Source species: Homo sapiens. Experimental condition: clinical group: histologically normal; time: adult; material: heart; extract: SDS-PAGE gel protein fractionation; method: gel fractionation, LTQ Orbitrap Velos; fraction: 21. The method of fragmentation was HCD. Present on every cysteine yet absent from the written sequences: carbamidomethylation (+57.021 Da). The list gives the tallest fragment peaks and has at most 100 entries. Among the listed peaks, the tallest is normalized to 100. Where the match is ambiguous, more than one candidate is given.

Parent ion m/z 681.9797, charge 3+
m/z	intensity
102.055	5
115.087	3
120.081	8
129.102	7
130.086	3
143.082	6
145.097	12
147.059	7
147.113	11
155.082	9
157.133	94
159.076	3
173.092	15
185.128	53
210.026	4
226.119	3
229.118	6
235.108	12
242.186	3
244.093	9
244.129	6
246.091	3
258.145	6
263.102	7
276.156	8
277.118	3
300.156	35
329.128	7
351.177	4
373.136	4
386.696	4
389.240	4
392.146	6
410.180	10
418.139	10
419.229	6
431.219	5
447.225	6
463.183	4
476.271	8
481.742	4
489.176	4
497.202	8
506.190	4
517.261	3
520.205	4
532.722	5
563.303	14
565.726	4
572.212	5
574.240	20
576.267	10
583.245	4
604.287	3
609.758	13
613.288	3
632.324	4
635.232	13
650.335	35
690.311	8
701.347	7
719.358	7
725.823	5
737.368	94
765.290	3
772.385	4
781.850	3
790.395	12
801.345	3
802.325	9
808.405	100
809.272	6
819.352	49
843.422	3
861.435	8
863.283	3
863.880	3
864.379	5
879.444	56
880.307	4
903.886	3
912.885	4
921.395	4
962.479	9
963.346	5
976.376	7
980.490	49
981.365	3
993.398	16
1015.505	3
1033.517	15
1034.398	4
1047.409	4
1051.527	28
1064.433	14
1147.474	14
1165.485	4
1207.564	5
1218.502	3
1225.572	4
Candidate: (+43.01)-ALDFENEMATAASSSSLEK
Probability correct: 99%
Mods: carbamylation on the N-terminus; Formula: C84H134N22O35S; Calculated monoisotopic mass: 2042.9103 Da; Precursor error: +3.4 ppm; Neutral mass: 2042.917 Da
Peak labels:
imm(E)	102.055
internal AA-CO	115.087
imm(F)	120.081
y1-H2O	129.102
y1-NH3	130.086
internal AA	143.082
internal AT-CO	145.097
y1	147.113
internal AT-H2O	155.082
internal AS	159.076
internal AT	173.092
internal ATA-H2O	226.119
internal LD	229.118
internal DF-CO	235.108
internal EN	244.093
internal ATA	244.129
y2-H2O	258.145
internal DF	263.102
y2	276.156
internal FE	277.118
internal ENE	373.136
y3	389.240
internal DFE	392.146
y9-H2O++	431.219
y4	476.271
y10-H2O++	481.742
internal DFEN	506.190
y11-H2O++	517.261
internal FENE	520.205
y5	563.303
y6-H2O	632.324
y6	650.335
y7-H2O	719.358
y7	737.368
y8-H2O	790.395
y8	808.405
y9-H2O	861.435
y9	879.444
y10-H2O	962.479
b8-NH3	976.376
y10	980.490
b8	993.398
y11-H2O	1033.517
b9-NH3	1047.409
y11	1051.527
b9	1064.433
b10-H2O	1147.474
b10	1165.485
b11-H2O	1218.502